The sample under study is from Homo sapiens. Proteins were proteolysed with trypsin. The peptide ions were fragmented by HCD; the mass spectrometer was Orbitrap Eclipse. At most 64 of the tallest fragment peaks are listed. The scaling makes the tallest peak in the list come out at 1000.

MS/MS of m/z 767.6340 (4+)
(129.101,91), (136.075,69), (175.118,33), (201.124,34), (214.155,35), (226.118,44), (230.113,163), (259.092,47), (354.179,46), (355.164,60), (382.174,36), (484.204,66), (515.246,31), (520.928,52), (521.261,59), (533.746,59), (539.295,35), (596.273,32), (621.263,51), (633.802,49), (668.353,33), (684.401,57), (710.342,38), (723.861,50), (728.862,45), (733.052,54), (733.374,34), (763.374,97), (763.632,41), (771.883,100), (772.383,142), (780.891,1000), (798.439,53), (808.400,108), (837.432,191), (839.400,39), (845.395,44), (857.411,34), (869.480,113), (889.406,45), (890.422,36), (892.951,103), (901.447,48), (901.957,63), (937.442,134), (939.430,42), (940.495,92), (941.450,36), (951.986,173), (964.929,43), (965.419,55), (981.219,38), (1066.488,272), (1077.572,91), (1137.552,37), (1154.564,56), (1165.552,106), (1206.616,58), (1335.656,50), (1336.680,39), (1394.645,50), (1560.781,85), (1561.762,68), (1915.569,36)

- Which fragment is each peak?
    175.118 y1+
  684.401 y6+
  798.439 y7+
  869.480 y8+
  1077.572 y10+
  539.295 y10++
  1206.616 y11+
  1335.656 y12+
  1560.781 y14+
  780.891 y14++
  520.928 y14+++
  837.432 y15++
  901.447 y16++
  951.986 y17++
  355.164 b6++
  808.400 b7+
  937.442 b8+
  1066.488 b9+
  533.746 b9++
  1165.552 b10+
  633.802 b11++
  1394.645 b12+
  771.883 y14-H2O++
  772.383 y14-NH3++
  892.951 y16-NH3++
  1137.552 a10+
  763.374 prec-NH3++++
  201.124 VT internal
  226.118 PQ internal
  230.113 TQ internal
  259.092 EE internal
  484.204 PQEE internal
  621.263 PQEEH internal
  136.075 imm. Y
  521.261 y14+++ isotope

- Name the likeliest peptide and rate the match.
  1. KYQMTGVEEVTQIPQEEHAANGPELLR (confidence 0.99)

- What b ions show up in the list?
  b6, b7, b8, b9, b10, b11 and b12.

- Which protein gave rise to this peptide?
  Disintegrin and metalloproteinase domain-containing protein 10 (ADAM10, O14672), residues 184 to 210.

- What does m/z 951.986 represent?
  mz=951.986; ion=y17++; description=the last 17 residues (TQIPQEEHAANGPELLR), charge 2+

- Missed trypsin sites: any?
  1, C-terminal to K1.